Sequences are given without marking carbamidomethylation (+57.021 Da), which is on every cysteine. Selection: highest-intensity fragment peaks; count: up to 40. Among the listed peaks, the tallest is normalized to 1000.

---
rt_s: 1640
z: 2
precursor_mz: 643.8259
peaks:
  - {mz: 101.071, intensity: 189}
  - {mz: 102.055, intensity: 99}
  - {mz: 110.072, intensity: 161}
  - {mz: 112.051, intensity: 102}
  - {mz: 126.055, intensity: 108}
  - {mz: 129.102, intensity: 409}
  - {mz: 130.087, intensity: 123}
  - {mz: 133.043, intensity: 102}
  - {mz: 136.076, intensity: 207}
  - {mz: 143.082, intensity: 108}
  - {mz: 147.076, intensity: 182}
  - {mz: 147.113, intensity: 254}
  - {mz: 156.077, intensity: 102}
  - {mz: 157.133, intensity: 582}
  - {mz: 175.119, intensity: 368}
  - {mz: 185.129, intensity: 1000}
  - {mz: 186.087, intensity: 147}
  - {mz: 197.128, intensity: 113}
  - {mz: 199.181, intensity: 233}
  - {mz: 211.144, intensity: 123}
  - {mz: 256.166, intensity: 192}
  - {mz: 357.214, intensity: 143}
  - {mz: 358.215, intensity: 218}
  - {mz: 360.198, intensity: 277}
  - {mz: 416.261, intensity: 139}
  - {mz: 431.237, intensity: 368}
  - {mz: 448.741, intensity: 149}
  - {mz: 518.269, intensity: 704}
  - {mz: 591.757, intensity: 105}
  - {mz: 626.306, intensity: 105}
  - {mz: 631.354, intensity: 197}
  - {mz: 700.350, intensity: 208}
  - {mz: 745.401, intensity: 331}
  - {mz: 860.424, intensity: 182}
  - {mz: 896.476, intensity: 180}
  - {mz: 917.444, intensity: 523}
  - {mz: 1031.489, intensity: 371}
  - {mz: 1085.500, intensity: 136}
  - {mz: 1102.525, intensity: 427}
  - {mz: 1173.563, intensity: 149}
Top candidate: IAANGDNLSAGQR
Match probability: 99%
Calculated monoisotopic mass: 1285.6375 Da
Precursor mass error: -0.2 ppm
Matched intensity: 64%
Backbone bonds with an ion: 11 of 12
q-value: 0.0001
Protein: Multidrug resistance-associated protein 1 (GL50803_00115052, A8BM10)
Protein positions: 1461-1473
Precursor neutral mass: 1285.637 Da
Labelled peaks: imm Q (101.071); int. AA (143.082); a2 (157.133); y1 (175.119); b2 (185.129); int. AN (186.087); b3 (256.166); y3 (360.198); y4 (431.237); y5 (518.269); y6 (631.354); y7 (745.401); y8 (860.424); y9 (917.444); y10 (1031.489); y11-NH3 (1085.500); y11 (1102.525); y12 (1173.563)

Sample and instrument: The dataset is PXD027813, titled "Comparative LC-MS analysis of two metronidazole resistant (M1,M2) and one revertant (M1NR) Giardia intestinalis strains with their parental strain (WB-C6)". Derived from Giardia lamblia ATCC 50803. Sample details: material: trophozoite cells; medium: TYI-S-33; strain: WB-C6; genotype: parental, metronidazole sensitive. The proteins underwent trypsin digestion. Spectra were recorded on Q Exactive Plus using HCD fragmentation.